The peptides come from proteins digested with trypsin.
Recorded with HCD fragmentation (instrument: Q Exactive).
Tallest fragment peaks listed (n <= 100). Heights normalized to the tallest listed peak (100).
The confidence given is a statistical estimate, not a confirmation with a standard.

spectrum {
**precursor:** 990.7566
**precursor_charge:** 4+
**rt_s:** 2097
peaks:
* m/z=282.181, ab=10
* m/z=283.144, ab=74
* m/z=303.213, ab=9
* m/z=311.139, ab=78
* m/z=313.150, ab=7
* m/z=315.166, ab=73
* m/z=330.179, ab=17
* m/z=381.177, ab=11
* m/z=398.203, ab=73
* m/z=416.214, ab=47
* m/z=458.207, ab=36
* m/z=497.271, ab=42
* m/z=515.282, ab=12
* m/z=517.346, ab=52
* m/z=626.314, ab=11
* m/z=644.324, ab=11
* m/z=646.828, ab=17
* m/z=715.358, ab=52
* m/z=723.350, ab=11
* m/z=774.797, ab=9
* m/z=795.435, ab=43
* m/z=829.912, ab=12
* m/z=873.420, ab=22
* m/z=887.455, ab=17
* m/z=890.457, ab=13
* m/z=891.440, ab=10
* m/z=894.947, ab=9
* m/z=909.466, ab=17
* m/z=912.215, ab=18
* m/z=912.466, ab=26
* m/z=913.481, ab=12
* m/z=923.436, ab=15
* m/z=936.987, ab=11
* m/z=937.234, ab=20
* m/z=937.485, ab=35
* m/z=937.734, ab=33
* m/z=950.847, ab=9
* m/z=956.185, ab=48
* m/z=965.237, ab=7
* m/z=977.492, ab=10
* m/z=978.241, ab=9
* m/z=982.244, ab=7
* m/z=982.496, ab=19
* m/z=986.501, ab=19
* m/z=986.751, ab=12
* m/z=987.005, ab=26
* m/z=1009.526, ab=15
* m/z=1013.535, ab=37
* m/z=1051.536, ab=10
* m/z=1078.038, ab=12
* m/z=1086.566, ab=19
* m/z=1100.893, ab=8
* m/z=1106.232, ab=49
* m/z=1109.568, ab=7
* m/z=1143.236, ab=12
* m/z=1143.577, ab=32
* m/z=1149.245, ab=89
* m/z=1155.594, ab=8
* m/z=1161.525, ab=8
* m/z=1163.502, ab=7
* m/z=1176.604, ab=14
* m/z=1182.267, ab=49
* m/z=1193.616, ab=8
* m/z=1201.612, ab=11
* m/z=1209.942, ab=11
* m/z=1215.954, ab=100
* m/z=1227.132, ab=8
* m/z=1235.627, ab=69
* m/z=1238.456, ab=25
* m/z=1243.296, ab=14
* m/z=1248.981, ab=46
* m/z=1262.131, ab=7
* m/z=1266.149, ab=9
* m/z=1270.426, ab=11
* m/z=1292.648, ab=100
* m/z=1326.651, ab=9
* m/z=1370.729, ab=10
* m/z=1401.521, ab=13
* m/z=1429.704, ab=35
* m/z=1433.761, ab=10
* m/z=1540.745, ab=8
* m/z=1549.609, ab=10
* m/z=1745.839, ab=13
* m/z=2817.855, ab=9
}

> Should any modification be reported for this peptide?
Modifications to report: none.

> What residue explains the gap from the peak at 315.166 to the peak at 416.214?
Peak-to-peak difference 101.048; matches threonine (T), residue mass 101.048.

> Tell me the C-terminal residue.
R = arginine.

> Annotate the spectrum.
y(2) +KR	303.21
y(4) +TI	517.35
y(6) +YD	795.44
y(8) +VD	1009.53
y(10) +PE	1235.63
y(11) +G	1292.65
y(11)^2+	646.83
y(12) +H	1429.70
y(12)^2+	715.36
y(14)^2+ +TQ	829.91
y(15) +S	1745.84
y(15)^2+	873.42
y(17)^2+ +LI	986.50
y(19)^2+ +TV	1086.57
y(21)^2+ +VD	1193.62
y(24)^3+ +PVR	913.48
y(25)^2+ +K	1433.76
y(25)^3+	956.19
y(27)^3+ +GD	1013.54
y(29)^3+ +YD	1106.23
y(30)^3+ +E	1149.25
y(31)^3+ +V	1182.27
y(32)^3+ +T	1215.95
y(32)^4+	912.22
y(33)^3+ +V	1248.98
y(33)^4+	936.99
b(3) +SQV	315.17
b(4) +T	416.21
b(5) +V	515.28
b(6) +E	644.32
b(16)^2+	894.95
b(19)^2+ +TVL	1051.54
b(23)^2+	1266.15
y(13)-17	1540.75
b(4)-18	398.20
b(5)-18	497.27
b(6)-18	626.31
y(32)^4+ 13C	912.47
y(33)^4+ 13C	937.23
y(33)^4+ 13C2	937.49
y(33)^4+ 13C3	937.73
y(17)^2+ 13C	987.01

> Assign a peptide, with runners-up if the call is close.
SQVTVEYDGDKPVRVDTVLISTQHGPEVDYDTIKR
P(correct): 0.99